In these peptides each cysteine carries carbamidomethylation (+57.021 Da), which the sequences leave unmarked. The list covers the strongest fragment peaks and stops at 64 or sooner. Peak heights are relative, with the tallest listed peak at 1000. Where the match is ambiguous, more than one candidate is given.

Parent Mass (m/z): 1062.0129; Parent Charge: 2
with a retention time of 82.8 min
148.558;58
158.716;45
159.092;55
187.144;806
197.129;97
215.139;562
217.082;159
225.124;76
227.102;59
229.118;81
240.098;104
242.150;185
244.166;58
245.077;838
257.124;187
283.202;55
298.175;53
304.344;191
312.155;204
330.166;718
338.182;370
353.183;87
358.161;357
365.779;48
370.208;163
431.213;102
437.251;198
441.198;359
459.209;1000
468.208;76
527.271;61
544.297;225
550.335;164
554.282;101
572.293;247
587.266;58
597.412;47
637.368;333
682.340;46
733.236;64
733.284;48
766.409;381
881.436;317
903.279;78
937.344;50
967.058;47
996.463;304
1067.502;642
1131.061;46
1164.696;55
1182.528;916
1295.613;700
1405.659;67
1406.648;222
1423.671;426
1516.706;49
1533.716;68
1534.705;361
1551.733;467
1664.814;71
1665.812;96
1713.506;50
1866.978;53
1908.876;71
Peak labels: 459.209 [b(4)+], 1182.528 [y(10)+], 245.077 [int DE], 187.144 [a(2)+], 330.166 [b(3)+], 1295.613 [y(11)+], 1067.502 [y(9)+], 215.139 [b(2)+], 1551.733 [y(13)+], 1423.671 [y(12)+], 766.409 [y(6)+], 338.182 [y(2)+], 1534.705 [y(13)-NH3+], 441.198 [b(4)-H2O+], 358.161 [int LDE], 637.368 [y(5)+], 881.436 [y(7)+], 996.463 [y(8)+], 572.293 [b(5)+], 544.297 [a(5)+], 1406.648 [y(12)-NH3+], 312.155 [b(3)-H2O+], 437.251 [y(3)+], 257.124 [int QQ], 242.150 [int IQ], 550.335 [y(4)+], 370.208 [int IQQ], 217.082 [int ES], 431.213 [a(4)+], 554.282 [b(5)-H2O+], 197.129 [b(2)-H2O+], 1665.812 [y(14)+ M+1], 229.118 [int LD], 1664.814 [y(14)+], 1908.876 [y(16)+], 1533.716 [y(13)-H2O+], 1405.659 [y(12)-H2O+], 682.340 [b(6)-H2O+]
Leading candidate: TLDEIQQLDADDESLVRY
ID confidence: secure
Next best: -
Modified residues: none
Chemical formula: C90H143N23O36
Calculated mass: 2122.0066 Da
Matched intensity: 88%
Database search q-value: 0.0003
Measured neutral mass: 2122.011 Da
Order taken from the database: T1-L2, R17-Y18

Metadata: Cleavage enzyme: trypsin. MS/MS acquired on Q Exactive.